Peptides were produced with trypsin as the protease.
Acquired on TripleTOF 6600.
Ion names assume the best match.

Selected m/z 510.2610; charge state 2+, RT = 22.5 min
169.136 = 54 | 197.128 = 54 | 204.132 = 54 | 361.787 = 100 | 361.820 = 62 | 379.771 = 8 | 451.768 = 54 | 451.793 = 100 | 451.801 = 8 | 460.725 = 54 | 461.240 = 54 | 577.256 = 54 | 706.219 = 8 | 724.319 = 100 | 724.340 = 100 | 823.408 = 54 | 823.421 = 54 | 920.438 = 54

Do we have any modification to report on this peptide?
No, none to report.

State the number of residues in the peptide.
Number of residues: 10.

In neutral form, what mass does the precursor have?
It comes to 1018.507 Da, via (m/z − 1.00728) × 2.

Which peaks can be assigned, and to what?
169.136 [a2], 197.128 [b2], 204.132 [y2], 460.725 [y9^2+], 577.256 [y6], 724.319 [y7], 823.408 [y8], 920.438 [y9]

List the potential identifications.
VPVFNSGDGK (0.99)

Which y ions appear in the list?
y2, y6, y7, y8 and y9.

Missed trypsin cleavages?
None were missed.

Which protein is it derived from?
Uncharacterized protein (QYE76_030581, A0AAD8QPZ6), residues 60 to 69; it is shared, with other genes numbering 1.